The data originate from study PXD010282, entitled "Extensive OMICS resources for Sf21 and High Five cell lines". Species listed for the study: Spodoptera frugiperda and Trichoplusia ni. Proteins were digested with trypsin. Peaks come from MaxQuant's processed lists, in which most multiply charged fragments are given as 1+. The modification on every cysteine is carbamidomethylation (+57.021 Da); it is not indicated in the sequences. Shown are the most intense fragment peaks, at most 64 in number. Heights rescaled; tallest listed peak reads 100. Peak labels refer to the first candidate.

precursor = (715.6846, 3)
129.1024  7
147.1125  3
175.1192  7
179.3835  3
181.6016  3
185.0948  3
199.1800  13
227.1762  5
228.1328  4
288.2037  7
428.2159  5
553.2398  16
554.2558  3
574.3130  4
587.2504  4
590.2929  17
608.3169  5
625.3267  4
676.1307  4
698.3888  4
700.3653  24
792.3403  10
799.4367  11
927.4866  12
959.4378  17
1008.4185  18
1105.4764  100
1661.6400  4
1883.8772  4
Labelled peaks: 175.1192 is y1, 590.2929 is y5, 792.3403 is y7, 1008.4185 is y9, 1105.4764 is y10, 553.2398 is y10(2+), 700.3653 is b7, 799.4367 is b8, 927.4866 is b9, 228.1328 is internal VQ, 625.3267 is internal PSNVVQ
Assignment: SSKPSNVVQIPSESDADQTR - 90%
Elemental formula: C87H145N27O36; Calculated monoisotopic mass: 2144.0346 Da; Matched intensity: 69%; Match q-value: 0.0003; Residues whose order the peaks leave open: S1-V7, S12-E13, S14-D15, A16-T19